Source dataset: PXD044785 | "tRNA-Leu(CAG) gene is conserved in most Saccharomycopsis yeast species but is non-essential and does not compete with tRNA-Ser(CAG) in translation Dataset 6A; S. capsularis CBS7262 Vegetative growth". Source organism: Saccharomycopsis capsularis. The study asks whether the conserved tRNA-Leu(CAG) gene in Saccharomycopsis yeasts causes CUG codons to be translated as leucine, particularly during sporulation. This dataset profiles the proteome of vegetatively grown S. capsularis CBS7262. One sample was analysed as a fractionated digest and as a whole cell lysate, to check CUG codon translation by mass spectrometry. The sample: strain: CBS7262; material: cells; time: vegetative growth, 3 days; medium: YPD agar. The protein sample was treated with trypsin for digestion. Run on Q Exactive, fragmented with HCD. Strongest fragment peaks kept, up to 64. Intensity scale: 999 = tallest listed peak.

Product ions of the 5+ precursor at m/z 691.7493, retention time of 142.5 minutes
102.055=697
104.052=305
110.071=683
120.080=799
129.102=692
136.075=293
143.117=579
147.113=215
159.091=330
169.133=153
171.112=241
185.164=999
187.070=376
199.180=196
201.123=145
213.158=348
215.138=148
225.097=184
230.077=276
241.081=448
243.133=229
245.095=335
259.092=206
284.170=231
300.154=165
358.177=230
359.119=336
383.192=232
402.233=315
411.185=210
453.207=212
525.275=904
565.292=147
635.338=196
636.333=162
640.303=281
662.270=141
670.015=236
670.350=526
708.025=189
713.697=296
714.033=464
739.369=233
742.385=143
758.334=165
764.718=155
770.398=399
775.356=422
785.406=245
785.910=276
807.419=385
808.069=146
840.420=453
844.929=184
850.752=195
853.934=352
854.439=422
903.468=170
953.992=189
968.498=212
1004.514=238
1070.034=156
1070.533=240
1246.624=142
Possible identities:
1. VINDEFGIEEGLMTTVHSITATQKTVDGPSHK 99%
Monoisotopic mass: 3453.7086 Da; Precursor error: +0.4 ppm; Intensity explained: 78%; Bonds covered: 16 of 31; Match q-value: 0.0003; From protein: Glyceraldehyde-3-phosphate dehydrogenase (DASC09_001690, A0AAV5QDP2); Location: 160-191; Observed mass: 3453.710 Da
Identified fragments:
y1 147.11
y2 284.17
y5 525.28
y6 640.30
y7 739.37
y8 840.42
y9 968.50
y15²⁺ 785.41
y16²⁺ 853.93
y17²⁺ 903.47
y18²⁺ 953.99
y18³⁺ 636.33
y19²⁺ 1004.51
y19³⁺ 670.02
y20²⁺ 1070.03
y20³⁺ 713.70
y22³⁺ 770.40
b2 213.16
b7 775.36
y1-H2O 129.10
y16-H2O²⁺ 844.93
b7-NH3 758.33
a2 185.16
int(GI-CO) 143.12
int(GI) 171.11
int(EG) 187.07
int(TV) 201.12
int(IT) 215.14
int(HS) 225.10
int(ND) 230.08
int(EE-H2O) 241.08
int(IE) 243.13
int(EE) 259.09
int(GIE) 300.15
int(NDE) 359.12
imm E 102.06
imm M 104.05
imm H 110.07
imm F 120.08
y19³⁺ M+1 670.35
y20³⁺ M+1 714.03
y15²⁺ M+1 785.91
y16²⁺ M+1 854.44
y20²⁺ M+1 1070.53